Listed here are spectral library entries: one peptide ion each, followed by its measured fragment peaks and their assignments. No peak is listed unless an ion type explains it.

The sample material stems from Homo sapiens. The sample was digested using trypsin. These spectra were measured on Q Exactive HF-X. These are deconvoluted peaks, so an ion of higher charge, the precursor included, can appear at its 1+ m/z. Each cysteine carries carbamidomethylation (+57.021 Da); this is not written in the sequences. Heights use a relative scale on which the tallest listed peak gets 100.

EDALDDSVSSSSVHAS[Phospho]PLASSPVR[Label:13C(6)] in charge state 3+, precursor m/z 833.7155
217.082 8 a(2)
227.067 17 b(2)-H2O
245.077 36 b(2)
298.104 22 b(3)-H2O
300.156 11 internal DAL
316.114 62 b(3)
377.260 10 y(3)
411.188 14 b(4)-H2O
415.184 8 internal DALD
429.193 7 b(4)
464.293 7 y(4)
526.213 13 b(5)-H2O
544.229 8 b(5)
551.325 23 y(5)
622.366 16 y(6)
697.346 8 y(13)++
728.272 8 b(7)-H2O
735.402 24 y(15)-H3PO4++
778.910 39 y(16)-H3PO4++
871.949 13 y(18)-H3PO4++
901.516 12 y(9)-H3PO4
929.482 16 y(19)-H3PO4++
972.559 31 y(10)-H3PO4
978.468 29 y(19)++
999.492 17 y(9)
1070.537 23 y(10)
1109.618 45 y(11)-H3PO4
1207.595 56 y(11)
1480.726 17 y(14)
1567.762 42 y(15)
1654.794 100 y(16)
1753.859 34 y(17)
1822.892 13 y(18)-H2O
1840.883 46 y(18)
1937.912 14 y(19)-H2O
1972.971 55 y(20)-H3PO4
2052.930 23 y(20)-H2O
2070.939 79 y(20)
2086.041 19 y(21)-H3PO4
2184.026 16 y(21)
Confidence: secure